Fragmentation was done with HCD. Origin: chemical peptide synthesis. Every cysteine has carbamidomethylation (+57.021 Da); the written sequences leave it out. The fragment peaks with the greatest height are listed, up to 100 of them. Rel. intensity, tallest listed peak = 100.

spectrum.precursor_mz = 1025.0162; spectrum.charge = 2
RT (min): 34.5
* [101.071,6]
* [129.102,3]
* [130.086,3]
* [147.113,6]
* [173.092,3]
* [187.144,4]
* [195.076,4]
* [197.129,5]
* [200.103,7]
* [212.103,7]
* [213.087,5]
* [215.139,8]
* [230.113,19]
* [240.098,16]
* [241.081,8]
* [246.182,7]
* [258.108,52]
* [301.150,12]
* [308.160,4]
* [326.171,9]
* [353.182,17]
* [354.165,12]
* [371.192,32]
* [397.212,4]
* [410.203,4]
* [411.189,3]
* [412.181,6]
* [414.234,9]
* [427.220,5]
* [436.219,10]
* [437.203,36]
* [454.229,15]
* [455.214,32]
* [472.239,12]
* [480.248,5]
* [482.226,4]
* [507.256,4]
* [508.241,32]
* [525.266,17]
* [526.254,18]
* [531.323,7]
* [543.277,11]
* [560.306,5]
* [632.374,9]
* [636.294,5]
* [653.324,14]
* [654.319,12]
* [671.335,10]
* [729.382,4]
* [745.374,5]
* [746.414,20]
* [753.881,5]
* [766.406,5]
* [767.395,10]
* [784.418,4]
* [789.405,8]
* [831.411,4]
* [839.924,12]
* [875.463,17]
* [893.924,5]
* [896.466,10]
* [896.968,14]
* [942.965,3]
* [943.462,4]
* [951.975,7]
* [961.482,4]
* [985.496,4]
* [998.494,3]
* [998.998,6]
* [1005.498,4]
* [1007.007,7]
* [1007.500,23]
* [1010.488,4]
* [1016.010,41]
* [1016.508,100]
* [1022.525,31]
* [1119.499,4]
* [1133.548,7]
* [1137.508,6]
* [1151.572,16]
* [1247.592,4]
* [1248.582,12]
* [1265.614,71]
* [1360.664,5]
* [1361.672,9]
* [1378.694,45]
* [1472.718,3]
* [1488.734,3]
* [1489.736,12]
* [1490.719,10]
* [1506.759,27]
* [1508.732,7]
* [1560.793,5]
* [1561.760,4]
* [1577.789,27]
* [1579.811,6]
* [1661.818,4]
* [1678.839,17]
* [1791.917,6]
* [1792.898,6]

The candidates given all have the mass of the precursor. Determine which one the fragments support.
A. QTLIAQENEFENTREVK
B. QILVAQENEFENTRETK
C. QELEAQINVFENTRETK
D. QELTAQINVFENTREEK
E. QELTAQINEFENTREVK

Option E, QELTAQINEFENTREVK. Matches (b and y ions) = 12 for A, 3 for B, 8 for C, 20 for D and 24 for E.

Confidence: almost certain, 99%
Peak identities: a1+ = 101.071, y1-H2O+ = 129.102, y1-NH3+ = 130.086, y1+ = 147.113, internal-TA = 173.092, internal-LT-CO = 187.144, internal-LT-H2O = 197.129, internal-AQ = 200.103, internal-LT = 215.139, a2+ = 230.113, b2-H2O+ = 240.098, b2-NH3+ = 241.081, y2+ = 246.182, b2+ = 258.108, internal-TAQ = 301.150, b3-H2O+ = 353.182, b3-NH3+ = 354.165, b3+ = 371.192, internal-LTAQ = 414.234, b4-H2O+ = 454.229, b4-NH3+ = 455.214, b4+ = 472.239, b5-H2O+ = 525.266, b5-NH3+ = 526.254, y4+ = 531.323, b5+ = 543.277, y5+ = 632.374, b6-H2O+ = 653.324, b6+ = 671.335, y6-NH3+ = 729.382, y12-NH3++ = 745.374, y6+ = 746.414, y12++ = 753.881, b7-H2O+ = 766.406, b7-NH3+ = 767.395, b7+ = 784.418, y13++ = 789.405, y14-NH3++ = 831.411, y14++ = 839.924, y7+ = 875.463, b15-NH3++ = 893.924, y15++ = 896.466, y15++ M+1 = 896.968, b16-H2O++ = 942.965, b16-H2O++ M+1 = 943.462, y8-NH3+ = 1005.498, b9-NH3+ = 1010.488, parent-H2O++ = 1016.010, parent-NH3++ = 1016.508, y8+ = 1022.525, y9-H2O+ = 1133.548, y9+ = 1151.572, y10-H2O+ = 1247.592, y10-NH3+ = 1248.582, y10+ = 1265.614, y11-NH3+ = 1361.672, y11+ = 1378.694, y12-H2O+ = 1488.734, y12-NH3+ = 1489.736, y12+ = 1506.759, y13+ = 1577.789, y14-NH3+ = 1661.818, y14+ = 1678.839, y15+ = 1791.917